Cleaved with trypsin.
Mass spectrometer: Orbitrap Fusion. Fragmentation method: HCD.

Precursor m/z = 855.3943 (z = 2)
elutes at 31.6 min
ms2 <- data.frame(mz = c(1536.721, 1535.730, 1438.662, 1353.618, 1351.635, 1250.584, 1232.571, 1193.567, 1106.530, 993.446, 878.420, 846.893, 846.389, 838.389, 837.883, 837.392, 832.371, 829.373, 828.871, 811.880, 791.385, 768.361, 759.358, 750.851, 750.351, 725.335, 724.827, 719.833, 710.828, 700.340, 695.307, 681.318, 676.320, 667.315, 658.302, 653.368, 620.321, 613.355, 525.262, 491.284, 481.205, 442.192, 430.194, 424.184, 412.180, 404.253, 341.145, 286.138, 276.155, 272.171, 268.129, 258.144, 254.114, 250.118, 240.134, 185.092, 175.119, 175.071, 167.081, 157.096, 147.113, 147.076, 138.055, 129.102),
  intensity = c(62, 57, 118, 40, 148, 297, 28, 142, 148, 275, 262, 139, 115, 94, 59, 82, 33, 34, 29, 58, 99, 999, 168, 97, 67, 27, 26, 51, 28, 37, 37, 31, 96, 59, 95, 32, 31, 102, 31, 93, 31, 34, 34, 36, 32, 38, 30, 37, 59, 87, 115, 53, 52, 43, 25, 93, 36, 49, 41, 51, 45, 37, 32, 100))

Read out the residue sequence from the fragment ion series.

The precursor has m/z 855.3943 and charge 2+, which gives a neutral mass of 1708.774 Da.

Series: y; read from: C-terminus; start: water plus a proton (19.018):
y1 147.113: +128.095 = K
y2 276.155: +129.042 = E
y3 404.253: +128.098 = K
y4 491.284: +87.031 = S
y5 620.321: +129.037 = E
y7 791.385: +171.064 = a mass that would fit G + N
y8 878.420: +87.035 = S
y9 993.446: +115.026 = D
y10 1106.530: +113.084 = L/I
y11 1193.567: +87.037 = S
y12 1250.584: +57.017 = G
y13 1351.635: +101.051 = T
y14 1438.662: +87.027 = S
y15 1535.730: +97.068 = P
Step from the final y ion to the whole peptide (MH+): 174.05 = a mass that would fit A + C, or S + S

b ions, from the N-terminus, starting at a proton (1.007):
b2 175.071: +174.064 = a mass that would fit A + C, or S + S
b? 832.371: +657.300 = unidentified residues

From these steps alone: [174.064 Da]PSTGSLDS[171.064 Da]ESKEK. Each L may be isoleucine.

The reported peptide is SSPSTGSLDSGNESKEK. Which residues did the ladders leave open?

174.064 Da is SS, whose residues add up to 174.064.
171.064 Da is GN, whose residues add up to 171.064.
Total: 1708.775 Da calculated, 1708.774 Da from the precursor.

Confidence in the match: 0.99
Identified fragments:
y1-18 129.102
a2 147.076
y1 147.113
int SP-28 157.096
int SP-18 167.081
b2 175.071
int SP 185.092
b3-18 254.114
y2-18 258.144
int PST-18 268.129
y2 276.155
int PST 286.138
b4-18 341.145
y3 404.253
int PSTGS 430.194
b5-18 442.192
y4 491.284
y5 620.321
y13-18^2 667.315
y13^2 676.320
y14-18^2 710.828
y14^2 719.833
y15-18^2 759.358
y15^2 768.361
y7 791.385
y16^2 811.880
b9 832.371
precursor-18^2 846.389
precursor-17^2 846.893
y8 878.420
y9 993.446
y10 1106.530
y11 1193.567
y12-18 1232.571
y12 1250.584
y13 1351.635
y14 1438.662
y15 1535.730
y15 isotope 1536.721